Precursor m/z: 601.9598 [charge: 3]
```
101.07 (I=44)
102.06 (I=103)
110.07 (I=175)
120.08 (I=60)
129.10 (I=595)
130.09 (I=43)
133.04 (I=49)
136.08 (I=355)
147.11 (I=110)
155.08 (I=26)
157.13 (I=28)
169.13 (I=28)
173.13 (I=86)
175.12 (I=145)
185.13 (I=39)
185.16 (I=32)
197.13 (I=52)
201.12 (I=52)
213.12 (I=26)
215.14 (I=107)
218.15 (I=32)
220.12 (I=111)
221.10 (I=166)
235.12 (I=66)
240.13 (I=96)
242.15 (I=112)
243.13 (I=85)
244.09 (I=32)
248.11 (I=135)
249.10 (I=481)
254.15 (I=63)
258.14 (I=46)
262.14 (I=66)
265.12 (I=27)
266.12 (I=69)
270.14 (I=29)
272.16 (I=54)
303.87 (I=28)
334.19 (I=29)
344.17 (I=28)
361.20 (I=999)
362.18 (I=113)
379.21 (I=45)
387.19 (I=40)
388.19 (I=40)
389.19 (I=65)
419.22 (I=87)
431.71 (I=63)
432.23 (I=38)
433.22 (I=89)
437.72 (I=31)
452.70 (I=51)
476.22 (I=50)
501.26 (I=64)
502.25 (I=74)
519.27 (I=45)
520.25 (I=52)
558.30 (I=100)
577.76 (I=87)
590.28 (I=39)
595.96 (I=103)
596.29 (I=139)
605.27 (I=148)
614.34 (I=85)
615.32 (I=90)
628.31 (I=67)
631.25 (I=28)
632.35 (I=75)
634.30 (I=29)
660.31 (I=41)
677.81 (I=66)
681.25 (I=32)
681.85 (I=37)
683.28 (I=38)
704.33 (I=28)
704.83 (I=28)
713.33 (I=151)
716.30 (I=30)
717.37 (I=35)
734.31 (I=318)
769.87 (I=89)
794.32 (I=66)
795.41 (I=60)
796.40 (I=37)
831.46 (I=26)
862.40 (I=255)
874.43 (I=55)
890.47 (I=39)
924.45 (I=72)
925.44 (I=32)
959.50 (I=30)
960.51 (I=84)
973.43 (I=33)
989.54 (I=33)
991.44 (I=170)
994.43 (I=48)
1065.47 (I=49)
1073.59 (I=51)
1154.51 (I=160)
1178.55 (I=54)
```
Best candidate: QHLASIYEKEEDWR (very high)
PTMs: none | Monoisotopic mass: 1802.8588 Da | Bond coverage: 12 of 13 | Source protein: COP9 signalosome complex subunit 4 (COPS4, Q9BT78)
Peak assignments:
361.20,y2
249.10,b2-NH3
136.08,imm Y
734.31,y5
862.40,y6
110.07,imm H
991.44,y7
1154.51,y8
713.33,y11++
605.27,y4
175.12,y1
596.29,parent-NH3+++
248.11,b2-H2O
362.18,b3-NH3
595.96,parent-H2O+++
102.06,imm E
240.13,EK-H2O internal
769.87,y12++
433.22,b4-NH3
577.76,y8++
173.13,SI-CO internal
632.35,b6-H2O
924.45,b8-H2O
266.12,b2
677.81,y10++
254.15,LAS-H2O internal
431.71,y6++
795.41,b7-H2O
272.16,LAS internal
520.25,b5-NH3
201.12,SI internal
476.22,y3
258.14,EK internal
379.21,b3
519.27,b5-H2O
101.07,a1
387.19,EKE internal
185.13,LA internal
432.23,b4-H2O
796.40,b7-NH3
973.43,y7-H2O
925.44,b8-NH3
716.30,y5-H2O
634.30,y9++
704.83,y11-H2O++ iso1
157.13,LA-CO internal
704.33,y11-H2O++
344.17,y2-NH3

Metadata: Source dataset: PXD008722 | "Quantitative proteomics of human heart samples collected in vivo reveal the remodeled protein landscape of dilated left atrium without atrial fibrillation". Sample: Homo sapiens. Conditions of this sample: material: right atrium biopsy; clinical group: mitral valve regurgitation; fraction: 11. Protease: trypsin. Precursors were fragmented using HCD; instrument: Q Exactive.